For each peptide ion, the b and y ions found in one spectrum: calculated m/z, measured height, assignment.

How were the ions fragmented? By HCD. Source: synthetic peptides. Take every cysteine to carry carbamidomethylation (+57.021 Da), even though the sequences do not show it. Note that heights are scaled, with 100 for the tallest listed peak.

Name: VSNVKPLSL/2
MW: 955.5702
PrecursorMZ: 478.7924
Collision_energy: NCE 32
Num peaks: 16
132.102 51 y1
187.108 53 b2
219.134 55 y2
301.151 69 b3
313.187 1 b6^2+
332.218 3 y3
400.219 16 b4
429.271 100 y4
528.314 3 b5
557.366 78 y5
625.367 4 b6
656.434 27 y6
738.451 15 b7
770.477 39 y7
825.483 11 b8
857.509 63 y8

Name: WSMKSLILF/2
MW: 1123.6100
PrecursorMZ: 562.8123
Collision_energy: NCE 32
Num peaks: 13
166.086 100 y1
274.119 10 b2
279.170 60 y2
367.189 1 b6^2+
405.159 3 b3
533.254 6 b4
620.286 7 b5
720.465 4 y6
733.370 44 b6
846.454 72 b7
851.506 6 y7
938.538 6 y8
959.538 8 b8

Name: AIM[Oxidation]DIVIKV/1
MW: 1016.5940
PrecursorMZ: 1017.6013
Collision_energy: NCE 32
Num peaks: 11
185.128 10 b2
246.181 19 y2
332.164 26 b3
359.265 14 y3
447.191 100 b4
458.334 18 y4
560.275 80 b5
571.418 11 y5
659.343 64 b6
686.445 3 y6
772.427 12 b7

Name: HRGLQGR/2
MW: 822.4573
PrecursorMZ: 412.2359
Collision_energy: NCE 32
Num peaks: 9
175.119 54 y1
294.167 21 b2
296.669 11 b5^2+
343.706 27 y6^2+
360.199 5 y3
464.273 7 b4
530.305 100 y5
592.331 10 b5
649.353 24 b6

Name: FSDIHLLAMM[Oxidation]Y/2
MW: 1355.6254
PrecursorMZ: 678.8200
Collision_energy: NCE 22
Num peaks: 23
182.081 20 y1
235.108 8 b2
329.117 90 y2
449.245 3 b8^2+
460.157 39 y3
463.219 4 b4
514.765 26 b9^2+
531.194 32 y4
561.770 1 y9^2+
588.283 100 b10^2+
600.278 10 b5
605.286 2 y10^2+
644.278 8 y5
713.362 24 b6
757.362 5 y6
826.446 54 b7
894.421 7 y7
897.483 61 b8
1007.505 3 y8
1028.523 78 b9
1122.532 9 y9
1175.559 21 b10
1209.564 4 y10

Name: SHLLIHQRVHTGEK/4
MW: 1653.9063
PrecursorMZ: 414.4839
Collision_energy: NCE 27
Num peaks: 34
147.113 25 y1
167.092 7 y3^2+
217.616 3 y4^2+
225.098 100 b2
276.155 2 y2
276.156 2 y7^3+
286.145 2 y5^2+
333.177 15 y3
338.182 37 b3
351.208 6 b6^2+
364.528 32 y9^3+
402.223 19 y10^3+
407.904 12 b10^3+
413.730 9 y7^2+
415.238 38 b7^2+
434.225 18 y4
439.918 24 y11^3+
441.586 4 b11^3+
451.266 34 b4
460.593 6 b12^3+
477.612 72 y12^3+
477.759 53 y8^2+
493.288 7 b8^2+
503.608 32 b13^3+
523.299 18 y13^3+
542.822 3 b9^2+
546.289 65 y9^2+
564.350 12 b5
571.283 4 y5
602.831 53 y10^2+
611.352 8 b10^2+
659.373 22 y11^2+
690.386 2 b12^2+
715.915 2 y12^2+

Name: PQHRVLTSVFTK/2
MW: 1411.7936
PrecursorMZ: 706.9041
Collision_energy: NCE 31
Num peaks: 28
147.113 53 y1
226.119 18 b2
248.160 100 y2
363.178 5 b3
366.219 3 b6^2+
395.229 64 y3
416.743 9 b7^2+
460.259 49 b8^2+
494.297 9 y4
509.793 69 b9^2+
519.279 10 b4
581.329 12 y5
583.327 58 b10^2+
594.348 14 y10^2+
618.347 7 b5
633.851 37 b11^2+
658.378 9 y11^2+
682.377 13 y6
731.431 18 b6
795.461 5 y7
832.479 5 b7
894.529 5 y8
919.511 20 b8
1018.579 83 b9
1050.631 5 y9
1165.648 64 b10
1187.690 15 y10
1266.695 15 b11